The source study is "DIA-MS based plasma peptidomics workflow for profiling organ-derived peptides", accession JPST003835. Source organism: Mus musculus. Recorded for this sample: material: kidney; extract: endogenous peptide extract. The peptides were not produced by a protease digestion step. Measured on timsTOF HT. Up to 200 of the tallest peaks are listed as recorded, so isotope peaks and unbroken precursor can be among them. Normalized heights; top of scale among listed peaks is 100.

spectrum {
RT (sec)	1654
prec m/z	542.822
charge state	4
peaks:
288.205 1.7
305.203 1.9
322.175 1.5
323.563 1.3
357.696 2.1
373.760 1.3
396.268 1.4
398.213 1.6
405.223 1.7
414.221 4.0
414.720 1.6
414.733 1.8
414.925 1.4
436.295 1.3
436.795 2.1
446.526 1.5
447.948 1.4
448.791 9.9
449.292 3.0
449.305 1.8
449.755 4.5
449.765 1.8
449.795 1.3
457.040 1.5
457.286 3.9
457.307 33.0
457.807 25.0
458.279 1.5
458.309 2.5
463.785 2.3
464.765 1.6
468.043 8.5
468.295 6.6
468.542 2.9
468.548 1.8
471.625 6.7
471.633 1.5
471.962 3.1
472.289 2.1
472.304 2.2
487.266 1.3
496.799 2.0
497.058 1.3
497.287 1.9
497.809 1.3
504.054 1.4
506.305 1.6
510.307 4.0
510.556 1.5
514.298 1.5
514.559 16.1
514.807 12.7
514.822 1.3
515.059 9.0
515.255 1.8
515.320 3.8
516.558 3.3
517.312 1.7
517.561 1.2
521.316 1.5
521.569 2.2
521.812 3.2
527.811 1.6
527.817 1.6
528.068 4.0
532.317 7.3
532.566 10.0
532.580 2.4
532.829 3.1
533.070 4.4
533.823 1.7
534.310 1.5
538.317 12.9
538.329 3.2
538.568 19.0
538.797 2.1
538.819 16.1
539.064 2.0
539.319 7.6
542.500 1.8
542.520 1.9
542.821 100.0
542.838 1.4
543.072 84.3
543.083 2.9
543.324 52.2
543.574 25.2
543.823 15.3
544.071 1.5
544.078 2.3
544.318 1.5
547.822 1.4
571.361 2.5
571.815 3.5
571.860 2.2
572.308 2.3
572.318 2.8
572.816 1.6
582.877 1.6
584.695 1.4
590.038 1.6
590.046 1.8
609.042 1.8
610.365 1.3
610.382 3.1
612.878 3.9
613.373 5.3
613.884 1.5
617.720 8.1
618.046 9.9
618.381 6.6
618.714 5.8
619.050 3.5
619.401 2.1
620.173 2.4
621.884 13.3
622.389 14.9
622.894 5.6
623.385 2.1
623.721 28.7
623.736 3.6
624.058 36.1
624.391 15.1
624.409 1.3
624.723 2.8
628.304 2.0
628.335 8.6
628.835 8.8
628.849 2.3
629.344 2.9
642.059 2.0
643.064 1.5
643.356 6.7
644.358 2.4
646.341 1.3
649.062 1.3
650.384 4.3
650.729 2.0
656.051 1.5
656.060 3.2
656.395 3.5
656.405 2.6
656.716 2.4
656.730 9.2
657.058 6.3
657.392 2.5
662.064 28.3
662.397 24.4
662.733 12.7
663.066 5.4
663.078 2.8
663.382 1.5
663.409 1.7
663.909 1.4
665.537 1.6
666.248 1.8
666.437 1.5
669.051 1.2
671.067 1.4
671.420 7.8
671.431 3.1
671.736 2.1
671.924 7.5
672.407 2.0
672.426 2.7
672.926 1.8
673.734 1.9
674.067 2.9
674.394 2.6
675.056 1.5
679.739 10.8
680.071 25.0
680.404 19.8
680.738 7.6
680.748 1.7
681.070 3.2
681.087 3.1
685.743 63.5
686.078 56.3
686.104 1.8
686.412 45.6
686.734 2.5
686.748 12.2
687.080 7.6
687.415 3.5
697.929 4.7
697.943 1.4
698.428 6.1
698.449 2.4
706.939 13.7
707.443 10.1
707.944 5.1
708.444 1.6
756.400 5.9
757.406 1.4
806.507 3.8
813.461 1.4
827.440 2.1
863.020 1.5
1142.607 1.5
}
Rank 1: [+42.0106]-AADTRAKAVTLDLRRRLLS
Estimated probability: 0.99
Alternatives: none in contention
Formula: C92H166N32O28
Monoisotopic mass: 2167.2549 Da
Intensity explained: 70%
Precursor neutral mass: 2167.259 Da
Order not shown by the fragments: L13-S19
Ions assigned: y7^3+ 305.203; b8^2+ 414.221; b8^2+ isotope 414.720; y10^3+ 414.925; y11^3+ 447.948; y7-NH3^2+ 448.791; y7-NH3^2+ isotope 449.292; int TRAK 457.286; y7^2+ 457.307; y7^2+ isotope 457.807; y7^2+ 2nd isotope 458.309; y16^4+ 468.043; y16^4+ isotope 468.295; y16^4+ 2nd isotope 468.542; y16^4+ 2nd isotope 468.548; y12^3+ 471.625; y12^3+ isotope 471.962; y17^4+ 496.799; y8-NH3^2+ 506.305; y18^4+ 514.559; y18^4+ isotope 514.807; y8^2+ 514.822; y18^4+ 2nd isotope 515.059; precursor-H2O^4+ 538.317; precursor-NH3^4+ 538.568; precursor-NH3^4+ isotope 538.819; precursor^4+ 542.821; precursor^4+ isotope 543.072; precursor^4+ 2nd isotope 543.324; precursor^4+ 3rd isotope 543.574; y9^2+ 571.361; y9^2+ isotope 571.860; y15^3+ 590.038; y10-H2O^2+ 612.878; y10-NH3^2+ 613.373; y10^2+ 621.884; y10^2+ isotope 622.389; y10^2+ 2nd isotope 622.894; y16^3+ 623.721; y16^3+ isotope 624.058; y16^3+ 2nd isotope 624.391; y16^3+ 3rd isotope 624.723; b6 628.304; b12^2+ 628.335; b12^2+ isotope 628.835; y17^3+ 662.064; y17^3+ isotope 662.397; y17^3+ 2nd isotope 662.733; y17^3+ 3rd isotope 663.066; y11^2+ 671.420; y11^2+ isotope 671.924; y11^2+ 2nd isotope 672.426; y11^2+ 3rd isotope 672.926; y18^3+ 685.743; y18^3+ isotope 686.078; y18^3+ 2nd isotope 686.412; y18^3+ 3rd isotope 686.748; y12-H2O^2+ 697.929; y12-NH3^2+ 698.428; y12^2+ 706.939; y12^2+ isotope 707.443; y12^2+ 2nd isotope 707.944; y12^2+ 3rd isotope 708.444; b7 756.400; b7 isotope 757.406; y14^2+ 806.507; b8 827.440